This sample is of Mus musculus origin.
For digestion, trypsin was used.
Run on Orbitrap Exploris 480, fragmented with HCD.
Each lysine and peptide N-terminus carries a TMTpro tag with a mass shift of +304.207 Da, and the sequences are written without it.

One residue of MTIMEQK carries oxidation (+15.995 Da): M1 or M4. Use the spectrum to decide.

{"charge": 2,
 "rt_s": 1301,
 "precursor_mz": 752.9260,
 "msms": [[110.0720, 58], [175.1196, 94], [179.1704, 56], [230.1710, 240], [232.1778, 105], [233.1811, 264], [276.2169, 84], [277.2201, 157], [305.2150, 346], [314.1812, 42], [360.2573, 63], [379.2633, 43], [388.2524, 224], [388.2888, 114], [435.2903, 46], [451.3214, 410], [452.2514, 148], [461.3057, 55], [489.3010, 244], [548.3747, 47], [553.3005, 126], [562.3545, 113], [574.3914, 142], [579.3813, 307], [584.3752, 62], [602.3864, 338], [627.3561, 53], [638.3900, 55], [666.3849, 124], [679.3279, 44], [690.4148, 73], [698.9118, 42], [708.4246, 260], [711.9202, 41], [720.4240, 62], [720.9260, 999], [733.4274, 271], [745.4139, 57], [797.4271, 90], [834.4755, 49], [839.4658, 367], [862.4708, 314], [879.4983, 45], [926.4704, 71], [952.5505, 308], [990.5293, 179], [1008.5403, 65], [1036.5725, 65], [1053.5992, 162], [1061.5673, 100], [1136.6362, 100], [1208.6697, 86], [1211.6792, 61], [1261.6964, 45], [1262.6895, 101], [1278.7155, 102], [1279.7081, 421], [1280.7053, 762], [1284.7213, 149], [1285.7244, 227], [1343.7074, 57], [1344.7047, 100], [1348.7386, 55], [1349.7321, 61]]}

The modification lies on M1, hence M(+15.99)TIMEQK. The ions y4 at 839.4658, y5 at 952.5505 and y6 at 1053.5992 fit M1 and not M4.

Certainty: very high
Assigned peaks:
ion	m/z
cleaved tag	305.22
y1	451.32
b1	452.25
b2-CH4SO	489.30
b2	553.30
y2-NH3	562.35
y2	579.38
b3-CH4SO	602.39
a3	638.39
b3	666.38
y3-H2O	690.41
y3	708.42
precursor-CH4SO^2	720.93
b4-CH4SO	733.43
b4	797.43
y4	839.47
b5-CH4SO	862.47
b5	926.47
y5	952.55
b6-CH4SO	990.53
y6-NH3	1036.57
y6	1053.60